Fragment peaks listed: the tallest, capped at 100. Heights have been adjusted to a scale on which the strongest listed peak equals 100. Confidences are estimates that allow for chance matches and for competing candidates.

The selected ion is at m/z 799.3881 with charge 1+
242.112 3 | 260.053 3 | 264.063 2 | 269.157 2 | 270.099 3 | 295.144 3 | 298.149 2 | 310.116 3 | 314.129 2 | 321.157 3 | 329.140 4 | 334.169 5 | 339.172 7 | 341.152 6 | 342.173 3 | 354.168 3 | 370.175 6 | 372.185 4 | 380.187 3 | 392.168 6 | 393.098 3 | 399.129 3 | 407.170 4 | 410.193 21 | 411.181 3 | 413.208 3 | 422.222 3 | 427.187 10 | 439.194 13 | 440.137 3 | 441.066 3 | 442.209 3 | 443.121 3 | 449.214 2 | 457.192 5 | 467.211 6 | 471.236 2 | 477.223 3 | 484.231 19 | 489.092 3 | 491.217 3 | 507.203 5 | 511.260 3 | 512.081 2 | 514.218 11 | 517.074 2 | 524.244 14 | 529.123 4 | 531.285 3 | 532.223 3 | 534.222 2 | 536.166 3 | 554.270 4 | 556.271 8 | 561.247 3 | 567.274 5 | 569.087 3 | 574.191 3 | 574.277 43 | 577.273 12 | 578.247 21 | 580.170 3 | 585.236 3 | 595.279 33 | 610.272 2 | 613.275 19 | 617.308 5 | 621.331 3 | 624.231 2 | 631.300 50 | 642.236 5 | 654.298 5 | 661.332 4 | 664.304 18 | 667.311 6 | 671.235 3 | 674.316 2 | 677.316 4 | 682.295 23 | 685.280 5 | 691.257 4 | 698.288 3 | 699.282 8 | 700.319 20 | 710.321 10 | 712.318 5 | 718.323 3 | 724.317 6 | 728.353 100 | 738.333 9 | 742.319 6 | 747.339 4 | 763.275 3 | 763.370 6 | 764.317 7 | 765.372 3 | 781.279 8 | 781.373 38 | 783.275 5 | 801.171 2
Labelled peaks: {"477.223": "y5", "574.277": "y6 +P", "631.300": "y7 +G", "728.353": "y8 +P", "410.193": "b5", "467.211": "b6 +G", "595.279": "b7 +Q", "682.295": "b8 +S", "372.185": "y4-H2O", "556.271": "y6-H2O", "613.275": "y7-H2O", "710.321": "y8-H2O", "449.214": "b6-H2O", "577.273": "b7-H2O", "578.247": "b7-NH3", "664.304": "b8-H2O", "567.274": "a7", "781.373": "p-H2O", "242.112": "internal-GPS", "457.192": "internal-PSGQS", "524.244": "internal-PGPSGQ"}
Candidate peptides:
1. APGPSGQSV, probability 0.99
PTMs: none; Molecular formula: C33H54N10O13; Monoisotopic mass: 798.3872 Da; Matched intensity: 56%; Cleavages seen: 8 of 8

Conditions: Source species: Homo sapiens. Sample details: material: pleural effusion cells; clinical group: epithelioid malignant pleural mesothelioma; extract: HLA class I peptides (W6/32 immunoprecipitation). Digestion enzyme: none used. MS used: Bruker Daltonics timsTOF series.